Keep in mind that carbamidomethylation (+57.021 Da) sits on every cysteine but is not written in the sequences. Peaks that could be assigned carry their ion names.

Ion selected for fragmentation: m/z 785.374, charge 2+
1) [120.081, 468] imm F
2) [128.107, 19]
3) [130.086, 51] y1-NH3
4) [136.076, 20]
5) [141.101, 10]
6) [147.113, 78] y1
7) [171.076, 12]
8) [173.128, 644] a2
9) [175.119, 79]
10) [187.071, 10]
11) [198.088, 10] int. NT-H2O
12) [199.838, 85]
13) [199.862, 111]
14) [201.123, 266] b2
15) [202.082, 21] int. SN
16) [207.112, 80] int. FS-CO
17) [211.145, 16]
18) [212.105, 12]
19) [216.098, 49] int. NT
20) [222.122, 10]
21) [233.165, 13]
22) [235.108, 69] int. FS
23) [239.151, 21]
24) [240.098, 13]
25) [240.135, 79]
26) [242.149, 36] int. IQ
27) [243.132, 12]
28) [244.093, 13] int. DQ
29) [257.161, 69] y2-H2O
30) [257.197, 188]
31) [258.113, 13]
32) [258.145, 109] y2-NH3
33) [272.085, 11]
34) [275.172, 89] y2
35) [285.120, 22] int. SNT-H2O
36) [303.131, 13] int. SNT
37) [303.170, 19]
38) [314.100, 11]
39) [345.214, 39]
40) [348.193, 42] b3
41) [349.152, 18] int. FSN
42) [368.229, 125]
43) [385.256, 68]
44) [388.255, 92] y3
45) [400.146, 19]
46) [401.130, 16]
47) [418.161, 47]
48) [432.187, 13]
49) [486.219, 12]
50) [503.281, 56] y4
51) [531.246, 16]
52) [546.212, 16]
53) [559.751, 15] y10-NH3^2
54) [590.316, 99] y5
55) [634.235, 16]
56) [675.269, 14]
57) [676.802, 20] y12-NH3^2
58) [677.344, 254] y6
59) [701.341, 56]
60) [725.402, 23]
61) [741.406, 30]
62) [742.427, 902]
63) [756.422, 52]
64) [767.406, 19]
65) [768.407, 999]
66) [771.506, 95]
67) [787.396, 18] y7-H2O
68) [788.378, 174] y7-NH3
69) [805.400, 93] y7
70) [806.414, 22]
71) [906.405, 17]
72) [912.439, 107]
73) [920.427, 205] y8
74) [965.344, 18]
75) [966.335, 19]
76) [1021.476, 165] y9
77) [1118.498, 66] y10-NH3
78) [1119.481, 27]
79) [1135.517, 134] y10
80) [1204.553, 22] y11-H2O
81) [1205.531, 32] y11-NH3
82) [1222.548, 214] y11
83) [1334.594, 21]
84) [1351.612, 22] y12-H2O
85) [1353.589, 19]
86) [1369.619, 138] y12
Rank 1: SIFSNTDQSSDIQK (99%)
PTMs: none
Intensity explained: 52%
Backbone bonds with an ion: 12 of 13
From protein: Nuclear pore complex protein Nup50 isoform X1 (LOC410864, A0A7M7GVT8)
Neutral mass: 1568.733 Da
Residues the ladder does not order: S1-I2

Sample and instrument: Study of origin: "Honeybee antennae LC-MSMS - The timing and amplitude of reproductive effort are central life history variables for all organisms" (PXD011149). The biological source of the sample is Apis mellifera. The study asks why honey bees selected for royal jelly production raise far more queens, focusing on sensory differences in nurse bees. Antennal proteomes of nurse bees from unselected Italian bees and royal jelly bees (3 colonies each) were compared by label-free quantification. The proteins were cleaved with trypsin. The peptides were measured on Q Exactive.